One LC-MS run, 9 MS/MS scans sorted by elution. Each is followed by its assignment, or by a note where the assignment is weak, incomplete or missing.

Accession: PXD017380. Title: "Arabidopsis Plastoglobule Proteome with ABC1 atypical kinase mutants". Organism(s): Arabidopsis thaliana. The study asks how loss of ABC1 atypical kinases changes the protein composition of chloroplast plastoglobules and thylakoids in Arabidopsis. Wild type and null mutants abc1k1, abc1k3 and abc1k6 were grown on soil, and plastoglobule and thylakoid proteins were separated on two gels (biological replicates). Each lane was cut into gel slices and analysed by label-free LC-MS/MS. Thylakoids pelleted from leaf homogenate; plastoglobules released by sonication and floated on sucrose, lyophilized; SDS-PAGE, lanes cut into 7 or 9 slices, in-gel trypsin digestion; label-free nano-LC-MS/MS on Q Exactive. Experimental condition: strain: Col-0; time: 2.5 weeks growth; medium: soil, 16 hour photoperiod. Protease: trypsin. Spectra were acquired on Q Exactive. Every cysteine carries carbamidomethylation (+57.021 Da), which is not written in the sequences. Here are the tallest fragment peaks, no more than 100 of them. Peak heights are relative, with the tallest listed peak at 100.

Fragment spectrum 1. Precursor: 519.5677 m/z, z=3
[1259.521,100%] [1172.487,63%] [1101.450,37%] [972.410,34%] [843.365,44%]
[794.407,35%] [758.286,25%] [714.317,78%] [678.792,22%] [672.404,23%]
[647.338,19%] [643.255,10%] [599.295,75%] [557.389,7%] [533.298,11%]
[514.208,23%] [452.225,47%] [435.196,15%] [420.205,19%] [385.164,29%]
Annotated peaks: [(452.225, "y3"), (599.295, "y4"), (972.410, "y7"), (1101.450, "y8"), (1172.487, "y9"), (1259.521, "y10"), (678.792, "y11++"), (843.365, "b8"), (435.196, "y3-NH3"), (643.255, "int PSAEEE")]
Rank 1: SIPSAEEEDFNYR 0.99
Precursor mass error: +1.4 ppm
Cleavages seen: 8 of 12
Precursor neutral mass: 1555.681 Da

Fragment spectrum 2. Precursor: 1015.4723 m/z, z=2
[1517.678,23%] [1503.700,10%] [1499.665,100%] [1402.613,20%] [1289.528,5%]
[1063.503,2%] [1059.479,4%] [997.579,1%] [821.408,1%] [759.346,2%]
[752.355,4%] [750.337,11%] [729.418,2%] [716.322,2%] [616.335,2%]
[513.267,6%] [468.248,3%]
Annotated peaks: no assignments
Rank 1: no confident match
Precursor neutral mass: 2028.930 Da

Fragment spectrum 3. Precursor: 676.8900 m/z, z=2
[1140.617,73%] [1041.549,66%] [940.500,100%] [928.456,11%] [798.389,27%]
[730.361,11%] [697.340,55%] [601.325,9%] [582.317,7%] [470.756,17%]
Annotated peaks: [(601.325, "y5"), (730.361, "y6"), (940.500, "y8"), (470.756, "y8++"), (1041.549, "y9"), (1140.617, "y10"), (582.317, "int PLELE"), (697.340, "int PLELED")]
Rank 1: VLVTPLELEDPK 0.90
Precursor mass error: +4.1 ppm
Cleavages seen: 5 of 11
Precursor neutral mass: 1351.765 Da

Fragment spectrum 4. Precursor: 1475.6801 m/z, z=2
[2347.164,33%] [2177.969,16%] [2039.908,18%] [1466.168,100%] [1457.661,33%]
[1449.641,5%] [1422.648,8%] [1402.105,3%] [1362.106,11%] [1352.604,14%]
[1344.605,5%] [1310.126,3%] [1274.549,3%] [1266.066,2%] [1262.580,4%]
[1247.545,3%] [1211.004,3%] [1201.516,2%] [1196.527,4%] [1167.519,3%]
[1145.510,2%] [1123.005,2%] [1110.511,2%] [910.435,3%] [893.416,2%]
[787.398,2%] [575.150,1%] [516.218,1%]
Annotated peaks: no assignments
Rank 1: no peptide assigned
Precursor neutral mass: 2949.346 Da

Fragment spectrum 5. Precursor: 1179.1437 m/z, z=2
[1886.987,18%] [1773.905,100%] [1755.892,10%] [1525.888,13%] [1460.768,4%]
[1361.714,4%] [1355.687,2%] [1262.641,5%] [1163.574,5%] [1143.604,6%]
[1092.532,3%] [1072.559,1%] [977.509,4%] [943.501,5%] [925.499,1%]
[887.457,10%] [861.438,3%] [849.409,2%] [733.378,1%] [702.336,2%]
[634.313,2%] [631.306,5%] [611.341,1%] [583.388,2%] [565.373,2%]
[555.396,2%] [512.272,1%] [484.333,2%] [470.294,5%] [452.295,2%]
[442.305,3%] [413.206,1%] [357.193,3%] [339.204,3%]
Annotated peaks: no assignments
Rank 1: none found
Precursor neutral mass: 2356.273 Da
Some peaks fit a peptide that may have been co-isolated: GVSLLLPTDVVVADKFAPDANSK, charge 2, m/z 1178.64; its peaks: b5 470.294, y6 631.306, y8 849.409, y9 977.509, y10 1092.532, y11 1163.574, y12 1262.641, y13 1361.714, y14 1460.768, y17 1773.905, y18 1886.987

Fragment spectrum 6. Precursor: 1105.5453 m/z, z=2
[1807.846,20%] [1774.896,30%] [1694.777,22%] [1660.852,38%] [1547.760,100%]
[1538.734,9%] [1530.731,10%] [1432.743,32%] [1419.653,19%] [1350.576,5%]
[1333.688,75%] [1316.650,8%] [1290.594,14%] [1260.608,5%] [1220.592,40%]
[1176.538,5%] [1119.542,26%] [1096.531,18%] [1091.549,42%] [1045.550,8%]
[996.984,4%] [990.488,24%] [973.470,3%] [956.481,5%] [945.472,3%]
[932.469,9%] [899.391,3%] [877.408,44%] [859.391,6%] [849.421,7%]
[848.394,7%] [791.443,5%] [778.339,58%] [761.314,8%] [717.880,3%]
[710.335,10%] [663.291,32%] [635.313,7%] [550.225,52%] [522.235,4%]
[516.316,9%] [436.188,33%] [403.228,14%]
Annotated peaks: no assignments
Rank 1: unidentified
Precursor neutral mass: 2209.076 Da

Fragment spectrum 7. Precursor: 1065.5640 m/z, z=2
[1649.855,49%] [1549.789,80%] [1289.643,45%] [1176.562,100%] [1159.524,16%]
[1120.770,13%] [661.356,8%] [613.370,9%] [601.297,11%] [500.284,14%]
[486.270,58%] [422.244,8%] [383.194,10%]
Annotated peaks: [(486.270, "y4"), (601.297, "y5"), (1176.562, "y10"), (1289.643, "y11"), (1549.789, "y13"), (383.194, "b4"), (1159.524, "y10-NH3"), (613.370, "int PGVVFI")]
Rank 1: DLPGVVFILPDSYIDPQNK 0.90
Precursor mass error: +4.2 ppm
Cleavages seen: 6 of 18
Precursor neutral mass: 2129.113 Da

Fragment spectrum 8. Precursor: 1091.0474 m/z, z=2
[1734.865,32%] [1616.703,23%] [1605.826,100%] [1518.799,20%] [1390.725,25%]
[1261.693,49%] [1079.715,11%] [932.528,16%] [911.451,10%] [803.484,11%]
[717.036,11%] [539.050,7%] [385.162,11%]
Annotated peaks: [(803.484, "y7"), (932.528, "y8"), (1261.693, "y11"), (1390.725, "y12"), (1518.799, "y13"), (1605.826, "y14"), (1734.865, "y15")]
Rank 1: AEVFESQETDIESLLETLK 0.90
Precursor mass error: +3.0 ppm
Cleavages seen: 7 of 18
Precursor neutral mass: 2180.080 Da

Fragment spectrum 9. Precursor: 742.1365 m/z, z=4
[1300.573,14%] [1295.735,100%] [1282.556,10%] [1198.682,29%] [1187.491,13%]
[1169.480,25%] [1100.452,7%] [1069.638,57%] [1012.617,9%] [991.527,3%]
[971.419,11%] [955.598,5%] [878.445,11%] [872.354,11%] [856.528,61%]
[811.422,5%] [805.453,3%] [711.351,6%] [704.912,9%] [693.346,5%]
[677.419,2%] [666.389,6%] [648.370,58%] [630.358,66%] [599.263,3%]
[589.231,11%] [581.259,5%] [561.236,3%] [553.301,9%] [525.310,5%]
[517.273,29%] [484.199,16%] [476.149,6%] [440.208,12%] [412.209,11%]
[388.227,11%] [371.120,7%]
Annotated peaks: [(388.227, "y3"), (517.273, "y4"), (630.358, "y5"), (856.528, "y7"), (955.598, "y8"), (1012.617, "y9"), (1069.638, "y10"), (1198.682, "y11"), (1295.735, "y12"), (648.370, "y12++"), (704.912, "y13++"), (1187.491, "b11"), (1300.573, "b12"), (1169.480, "b11-H2O"), (1282.556, "b12-H2O"), (553.301, "int PEGGVL")]
Rank 1: ADDCIGPEVETLVASLPEGGVLLLENVR 0.90
Precursor mass error: +1.8 ppm
Cleavages seen: 12 of 27
Precursor neutral mass: 2964.517 Da